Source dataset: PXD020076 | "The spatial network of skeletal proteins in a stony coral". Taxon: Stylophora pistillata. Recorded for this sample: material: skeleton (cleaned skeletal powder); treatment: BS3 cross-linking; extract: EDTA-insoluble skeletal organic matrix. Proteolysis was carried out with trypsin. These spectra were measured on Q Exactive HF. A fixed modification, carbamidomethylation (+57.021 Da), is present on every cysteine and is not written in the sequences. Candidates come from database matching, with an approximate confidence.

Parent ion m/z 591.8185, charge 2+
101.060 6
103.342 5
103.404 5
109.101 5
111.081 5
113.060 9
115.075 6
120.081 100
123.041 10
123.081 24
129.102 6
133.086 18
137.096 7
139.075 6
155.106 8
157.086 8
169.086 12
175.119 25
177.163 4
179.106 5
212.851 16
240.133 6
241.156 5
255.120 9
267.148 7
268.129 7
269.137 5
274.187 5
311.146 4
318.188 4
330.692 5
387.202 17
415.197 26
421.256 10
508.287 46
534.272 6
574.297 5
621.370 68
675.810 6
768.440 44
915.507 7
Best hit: (-17.03)-QGVFFLSFVR
Confidence: very high, 99%
Modifications: cyclisation to pyroglutamate on the N-terminus; Elemental formula: C59H83N13O13; Calculated monoisotopic mass: 1181.6233 Da; Intensity explained: 62%; Backbone bonds with an ion: 7 of 9; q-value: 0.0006; Neutral mass: 1181.622 Da; Stretches of unproven order: Q1-V3
Ion assignments:
101.060 6 = ?
103.342 5 = ?
103.404 5 = ?
109.101 5 = ?
111.081 5 = ?
113.060 9 = ?
115.075 6 = ?
120.081 100 = immonium F
123.041 10 = ?
123.081 24 = ?
129.102 6 = ?
133.086 18 = ?
137.096 7 = ?
139.075 6 = ?
155.106 8 = ?
157.086 8 = ?
169.086 12 = ?
175.119 25 = y(1)
177.163 4 = ?
179.106 5 = ?
212.851 16 = ?
240.133 6 = a(3)
241.156 5 = ?
255.120 9 = ?
267.148 7 = ?
268.129 7 = b(3)
269.137 5 = ?
274.187 5 = y(2)
311.146 4 = ?
318.188 4 = ?
330.692 5 = ?
387.202 17 = a(4)
415.197 26 = b(4)
421.256 10 = y(3)
508.287 46 = y(4)
534.272 6 = ?
574.297 5 = ?
621.370 68 = y(5)
675.810 6 = ?
768.440 44 = y(6)
915.507 7 = y(7)